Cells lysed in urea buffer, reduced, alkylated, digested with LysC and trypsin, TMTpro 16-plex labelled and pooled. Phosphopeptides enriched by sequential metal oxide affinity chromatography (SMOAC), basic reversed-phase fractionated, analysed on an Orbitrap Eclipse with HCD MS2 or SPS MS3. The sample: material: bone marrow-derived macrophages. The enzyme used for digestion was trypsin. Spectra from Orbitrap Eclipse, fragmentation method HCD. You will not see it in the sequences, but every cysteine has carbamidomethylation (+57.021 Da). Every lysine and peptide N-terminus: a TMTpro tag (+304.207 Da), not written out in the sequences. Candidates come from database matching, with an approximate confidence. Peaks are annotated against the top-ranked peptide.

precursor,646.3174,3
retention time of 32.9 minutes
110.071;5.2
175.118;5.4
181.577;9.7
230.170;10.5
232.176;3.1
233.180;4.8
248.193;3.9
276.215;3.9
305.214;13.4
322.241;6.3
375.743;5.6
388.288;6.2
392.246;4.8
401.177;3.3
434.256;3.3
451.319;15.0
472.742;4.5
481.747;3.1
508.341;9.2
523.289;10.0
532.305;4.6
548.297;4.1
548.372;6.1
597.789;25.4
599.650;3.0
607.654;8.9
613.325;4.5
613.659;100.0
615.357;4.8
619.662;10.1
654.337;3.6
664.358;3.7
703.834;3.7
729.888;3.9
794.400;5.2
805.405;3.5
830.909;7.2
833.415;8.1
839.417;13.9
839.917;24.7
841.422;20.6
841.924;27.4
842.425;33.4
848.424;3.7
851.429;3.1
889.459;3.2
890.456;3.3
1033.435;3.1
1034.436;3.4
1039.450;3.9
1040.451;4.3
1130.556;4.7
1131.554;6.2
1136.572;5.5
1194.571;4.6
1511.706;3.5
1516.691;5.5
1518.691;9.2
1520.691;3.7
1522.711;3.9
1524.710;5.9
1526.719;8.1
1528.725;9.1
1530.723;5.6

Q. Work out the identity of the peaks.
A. y1 (451.319), y2 (508.341), y6++ (523.289), y8++ (654.337), b1 (392.246), b3-H3PO4 (532.305), b5-H3PO4 (794.400), b8-H3PO4 (1194.571), b8-H3PO4++ (597.789), parent-H3PO4+++ (613.659), internal DRE (401.177), H immonium (110.071), cleaved tag (305.214)

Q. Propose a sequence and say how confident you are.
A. SAS(ph)FDREDHGK
Confidence: 0.95
Other possibilities: none close

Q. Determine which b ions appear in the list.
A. b1.

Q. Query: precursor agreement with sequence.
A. m/z (calc) = 646.3185; error = -1.7 ppm.

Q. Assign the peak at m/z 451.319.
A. Assignment for m/z 451.319: y1, i.e. the last residue (K), charge 1+.

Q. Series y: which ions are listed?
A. y1, y2, y6 and y8.